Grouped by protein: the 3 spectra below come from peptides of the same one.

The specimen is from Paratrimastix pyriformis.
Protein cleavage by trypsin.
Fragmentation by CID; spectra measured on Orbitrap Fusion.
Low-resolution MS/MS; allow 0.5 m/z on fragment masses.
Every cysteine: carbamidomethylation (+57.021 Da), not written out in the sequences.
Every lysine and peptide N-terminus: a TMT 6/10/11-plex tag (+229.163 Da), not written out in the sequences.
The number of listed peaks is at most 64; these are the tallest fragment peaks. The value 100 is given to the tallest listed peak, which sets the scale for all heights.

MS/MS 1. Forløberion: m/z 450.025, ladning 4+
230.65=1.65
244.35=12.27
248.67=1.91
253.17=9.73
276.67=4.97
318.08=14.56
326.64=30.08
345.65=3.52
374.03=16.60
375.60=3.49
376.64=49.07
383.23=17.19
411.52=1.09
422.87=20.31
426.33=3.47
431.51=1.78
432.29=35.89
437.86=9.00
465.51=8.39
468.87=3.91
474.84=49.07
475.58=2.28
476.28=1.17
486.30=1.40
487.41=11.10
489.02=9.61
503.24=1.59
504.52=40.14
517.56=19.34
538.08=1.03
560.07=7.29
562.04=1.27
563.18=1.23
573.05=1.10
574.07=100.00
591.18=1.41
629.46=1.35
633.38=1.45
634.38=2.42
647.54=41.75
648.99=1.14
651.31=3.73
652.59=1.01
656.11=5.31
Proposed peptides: {"PAAHGSLIGIFQK": 0.99}
Ion assignments:
504.52: y2
651.31: y3
375.60: b6^2+
432.29: b7^2+
489.02: b8^2+
517.56: b9^2+
574.07: b10^2+
647.54: b11^2+
487.41: y2-17
634.38: y3-17
656.11: y10-18^2+

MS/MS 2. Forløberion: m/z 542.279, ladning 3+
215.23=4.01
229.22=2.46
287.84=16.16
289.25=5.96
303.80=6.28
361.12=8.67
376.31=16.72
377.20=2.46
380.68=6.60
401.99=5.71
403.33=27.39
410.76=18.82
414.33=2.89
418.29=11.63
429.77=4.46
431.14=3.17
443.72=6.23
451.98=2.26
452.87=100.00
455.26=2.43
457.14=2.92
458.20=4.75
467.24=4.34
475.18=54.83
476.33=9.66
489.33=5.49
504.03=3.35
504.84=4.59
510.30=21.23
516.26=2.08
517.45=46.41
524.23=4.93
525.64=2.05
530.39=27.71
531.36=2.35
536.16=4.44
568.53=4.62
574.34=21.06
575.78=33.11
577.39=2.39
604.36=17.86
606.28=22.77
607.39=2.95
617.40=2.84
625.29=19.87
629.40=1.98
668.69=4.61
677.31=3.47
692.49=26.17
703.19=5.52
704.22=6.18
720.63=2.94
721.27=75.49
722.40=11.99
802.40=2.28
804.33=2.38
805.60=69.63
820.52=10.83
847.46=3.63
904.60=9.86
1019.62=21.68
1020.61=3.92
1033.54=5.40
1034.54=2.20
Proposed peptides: {"IAYDLVDMGENR": 0.99}
Ion assignments:
289.25: y2
418.29: y3
475.18: y4
606.28: y5
721.27: y6
361.12: y6^2+
820.52: y7
410.76: y7^2+
467.24: y8^2+
414.33: b2
577.39: b3
692.49: b4
805.60: b5
403.33: b5^2+
904.60: b6
452.87: b6^2+
1019.62: b7
510.30: b7^2+
575.78: b8^2+
604.36: b9^2+
802.40: y7-18
476.33: y4 M+1
607.39: y5 M+1
722.40: y6 M+1
1020.61: b7 M+1

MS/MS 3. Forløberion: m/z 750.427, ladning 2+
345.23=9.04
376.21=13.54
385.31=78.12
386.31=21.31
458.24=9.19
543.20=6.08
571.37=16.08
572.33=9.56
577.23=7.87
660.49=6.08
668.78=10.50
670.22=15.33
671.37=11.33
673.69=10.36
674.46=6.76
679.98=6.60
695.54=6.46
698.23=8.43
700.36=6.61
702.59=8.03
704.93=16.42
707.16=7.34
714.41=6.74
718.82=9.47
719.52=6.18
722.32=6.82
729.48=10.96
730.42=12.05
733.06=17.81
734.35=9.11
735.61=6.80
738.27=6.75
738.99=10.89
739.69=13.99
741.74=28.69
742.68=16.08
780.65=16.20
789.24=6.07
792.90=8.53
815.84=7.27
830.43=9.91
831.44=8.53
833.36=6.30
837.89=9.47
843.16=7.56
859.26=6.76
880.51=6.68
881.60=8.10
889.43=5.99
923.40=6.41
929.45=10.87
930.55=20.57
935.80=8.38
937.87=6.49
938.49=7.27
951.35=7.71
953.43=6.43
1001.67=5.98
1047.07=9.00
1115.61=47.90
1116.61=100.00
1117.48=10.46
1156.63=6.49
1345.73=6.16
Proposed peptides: {"DLLVCVADPLR": 0.99}
Ion assignments:
385.31: y3
929.45: y8
345.23: b1
458.24: b2
1115.61: b8
571.37: b3 or y5
830.43: y7 or b5
741.74: parent-18^2+
386.31: y3 M+1

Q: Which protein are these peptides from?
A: Cobalamin synthesis protein P47K (PAPYR_6463, A0ABQ8UME8).

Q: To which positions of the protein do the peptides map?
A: DLLVCVADPLR (797-807), PAAHGSLIGIFQK (912-924), IAYDLVDMGENR (978-989).

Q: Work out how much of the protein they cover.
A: A total of 36 of 1007 residues (4%).